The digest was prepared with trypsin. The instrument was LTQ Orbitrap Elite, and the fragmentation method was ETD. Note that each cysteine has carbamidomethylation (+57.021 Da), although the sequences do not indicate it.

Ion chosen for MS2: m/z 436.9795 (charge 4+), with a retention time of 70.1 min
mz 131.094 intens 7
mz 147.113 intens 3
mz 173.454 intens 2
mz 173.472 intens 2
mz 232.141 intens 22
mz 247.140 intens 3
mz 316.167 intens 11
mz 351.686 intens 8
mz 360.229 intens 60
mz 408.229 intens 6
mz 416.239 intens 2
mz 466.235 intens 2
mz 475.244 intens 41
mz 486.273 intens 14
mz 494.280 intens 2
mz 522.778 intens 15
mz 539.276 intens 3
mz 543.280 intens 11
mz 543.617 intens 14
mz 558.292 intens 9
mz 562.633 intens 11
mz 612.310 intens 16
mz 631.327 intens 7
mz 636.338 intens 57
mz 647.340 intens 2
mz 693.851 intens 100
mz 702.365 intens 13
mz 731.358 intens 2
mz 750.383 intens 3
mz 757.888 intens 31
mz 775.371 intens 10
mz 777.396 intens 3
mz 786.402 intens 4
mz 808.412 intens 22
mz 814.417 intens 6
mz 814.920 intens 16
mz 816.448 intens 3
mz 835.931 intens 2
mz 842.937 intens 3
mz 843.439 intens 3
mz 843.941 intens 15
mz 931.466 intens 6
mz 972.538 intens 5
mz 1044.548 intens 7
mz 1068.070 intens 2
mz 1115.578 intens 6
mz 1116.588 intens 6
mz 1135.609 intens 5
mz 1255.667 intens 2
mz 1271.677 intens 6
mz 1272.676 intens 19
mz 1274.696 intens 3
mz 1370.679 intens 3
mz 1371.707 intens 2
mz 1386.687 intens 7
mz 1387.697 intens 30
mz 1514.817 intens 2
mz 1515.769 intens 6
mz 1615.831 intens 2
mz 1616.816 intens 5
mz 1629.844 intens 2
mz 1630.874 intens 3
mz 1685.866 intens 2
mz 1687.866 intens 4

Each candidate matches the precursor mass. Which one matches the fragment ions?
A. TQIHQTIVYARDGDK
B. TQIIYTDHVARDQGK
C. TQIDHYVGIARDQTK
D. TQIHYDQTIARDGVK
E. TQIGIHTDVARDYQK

C; TQIDHYVGIARDQTK.

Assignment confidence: 0.99
Matched peaks: z_1 (131.094), y_1 (147.113), z_2 (232.141), c_2 (247.140), z_5 2+ (316.167), z_6 2+ (351.686), c_3 (360.229), z_7 2+ (408.229), c_8 2+ (466.235), c_4 (475.244), z_9 2+ (486.273), c_9 2+ (522.778), c_14 3+ (539.276), z_14 3+ (543.280), z_14 3+ M+1 (543.617), c_10 2+ (558.292), c_5 (612.310), z_5 (631.327), c_11 2+ (636.338), c_12 2+ (693.851), z_6 (702.365), z_13 2+ (750.383), c_13 2+ (757.888), c_6 (775.371), c_14 2+ (808.412), z_14 2+ (814.417), c_8 (931.466), c_9 (1044.548), c_10 (1115.578), c_10 M+1 (1116.588), z_10+H (1135.609), c_11 (1271.677), c_12 (1386.687), z_12+H (1387.697), c_14 (1615.831)